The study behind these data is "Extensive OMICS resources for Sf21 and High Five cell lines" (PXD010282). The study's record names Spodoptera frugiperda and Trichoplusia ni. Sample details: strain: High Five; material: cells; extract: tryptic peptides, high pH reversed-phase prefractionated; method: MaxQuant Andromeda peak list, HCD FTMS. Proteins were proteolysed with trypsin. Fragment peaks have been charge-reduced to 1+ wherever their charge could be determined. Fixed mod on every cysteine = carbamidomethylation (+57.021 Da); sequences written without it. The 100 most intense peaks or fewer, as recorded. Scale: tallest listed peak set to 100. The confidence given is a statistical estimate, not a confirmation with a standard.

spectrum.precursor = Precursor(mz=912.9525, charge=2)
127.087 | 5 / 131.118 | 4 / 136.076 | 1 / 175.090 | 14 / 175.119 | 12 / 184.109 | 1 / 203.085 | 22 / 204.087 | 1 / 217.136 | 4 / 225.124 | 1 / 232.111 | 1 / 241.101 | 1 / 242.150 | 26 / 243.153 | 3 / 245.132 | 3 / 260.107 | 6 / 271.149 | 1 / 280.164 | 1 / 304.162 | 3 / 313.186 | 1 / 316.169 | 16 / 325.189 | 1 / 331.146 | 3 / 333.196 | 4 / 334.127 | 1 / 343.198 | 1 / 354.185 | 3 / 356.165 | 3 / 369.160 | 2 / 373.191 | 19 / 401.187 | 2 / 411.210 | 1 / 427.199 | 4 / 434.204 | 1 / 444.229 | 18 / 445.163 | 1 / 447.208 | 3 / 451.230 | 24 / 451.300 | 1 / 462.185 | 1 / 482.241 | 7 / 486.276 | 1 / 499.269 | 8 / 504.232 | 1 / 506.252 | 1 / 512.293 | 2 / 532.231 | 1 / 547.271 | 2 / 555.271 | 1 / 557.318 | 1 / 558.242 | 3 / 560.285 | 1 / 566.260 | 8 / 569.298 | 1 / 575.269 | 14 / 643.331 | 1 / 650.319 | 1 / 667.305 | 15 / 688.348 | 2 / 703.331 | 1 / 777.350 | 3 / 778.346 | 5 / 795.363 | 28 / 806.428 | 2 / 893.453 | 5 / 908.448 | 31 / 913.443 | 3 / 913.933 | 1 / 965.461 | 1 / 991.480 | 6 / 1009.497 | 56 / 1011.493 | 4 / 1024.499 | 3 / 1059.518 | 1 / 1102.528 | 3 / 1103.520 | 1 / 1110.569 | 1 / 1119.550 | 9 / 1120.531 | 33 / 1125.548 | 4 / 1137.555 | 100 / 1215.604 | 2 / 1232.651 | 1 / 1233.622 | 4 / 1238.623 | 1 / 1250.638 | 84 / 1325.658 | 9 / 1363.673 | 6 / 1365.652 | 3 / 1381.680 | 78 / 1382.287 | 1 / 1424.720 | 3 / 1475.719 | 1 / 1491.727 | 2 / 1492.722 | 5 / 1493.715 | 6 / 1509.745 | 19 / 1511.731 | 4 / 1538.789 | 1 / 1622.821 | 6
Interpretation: AMLQMIQTLQTDFER 99%
Modifications: none
Elemental formula: C78H129N21O25S2
Calculated monoisotopic mass: 1823.8910 Da
Bonds covered: 13 of 14
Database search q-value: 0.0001
Residues whose order the peaks leave open: A1-M2
Matched peaks: {"175.09": "a2", "175.12": "y1", "203.09": "b2", "204.09": "b2 iso1", "217.14": "internal-ML-CO", "232.11": "internal-QM-CO", "242.15": "internal-LQ", "243.15": "internal-LQ iso1", "245.13": "internal-ML", "260.11": "internal-QM", "304.16": "y2", "316.17": "b3", "325.19": "internal-IQT-H2O", "343.20": "internal-IQT", "373.19": "internal-MLQ", "427.20": "b4-NH3", "434.20": "y3-NH3", "444.23": "b4", "451.23": "y3", "486.28": "internal-LQMI", "504.23": "internal-MLQM", "547.27": "a5", "558.24": "b5-NH3", "566.26": "y4", "575.27": "b5", "667.31": "y5", "688.35": "b6", "777.35": "y6-H2O", "795.36": "y6", "908.45": "y7", "991.48": "y8-H2O", "1009.50": "y8", "1119.55": "y9-H2O", "1120.53": "y9-NH3", "1137.56": "y9", "1233.62": "y10-NH3", "1250.64": "y10", "1363.67": "y11-H2O", "1381.68": "y11", "1491.73": "y12-H2O", "1492.72": "y12-NH3", "1493.72": "y12-NH3 iso1", "1509.75": "y12", "1622.82": "y13"}